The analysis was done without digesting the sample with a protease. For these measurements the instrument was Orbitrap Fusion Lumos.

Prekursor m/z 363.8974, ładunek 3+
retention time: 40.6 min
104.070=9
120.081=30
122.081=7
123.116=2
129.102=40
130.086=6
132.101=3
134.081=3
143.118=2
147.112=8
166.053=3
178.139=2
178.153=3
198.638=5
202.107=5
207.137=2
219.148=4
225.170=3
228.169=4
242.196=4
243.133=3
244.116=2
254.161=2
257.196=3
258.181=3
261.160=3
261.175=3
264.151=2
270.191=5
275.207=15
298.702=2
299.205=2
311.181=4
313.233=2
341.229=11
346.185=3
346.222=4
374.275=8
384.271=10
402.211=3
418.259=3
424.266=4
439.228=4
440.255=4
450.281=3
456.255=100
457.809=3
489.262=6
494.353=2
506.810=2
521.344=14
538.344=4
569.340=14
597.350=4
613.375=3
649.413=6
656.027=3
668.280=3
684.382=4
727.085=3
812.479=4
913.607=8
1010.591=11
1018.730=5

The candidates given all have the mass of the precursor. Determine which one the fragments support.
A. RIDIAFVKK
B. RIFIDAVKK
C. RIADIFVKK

C, i.e. RIADIFVKK. In terms of matched b and y ions, the counts are 7 for A, 4 for B and 9 for C.

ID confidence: 99%
Peaks accounted for: 456.26 b4; 129.10 y1-H2O; 120.08 F immonium; 275.21 y2; 521.34 y4; 569.34 b5; 341.23 b3; 374.28 y3; 147.11 y1; 130.09 y1-NH3; 270.19 b2; 439.23 b4-NH3; 242.20 a2; 228.17 int VK; 258.18 y2-NH3; 261.16 int IF; 257.20 y2-H2O; 261.18 y4++; 313.23 a3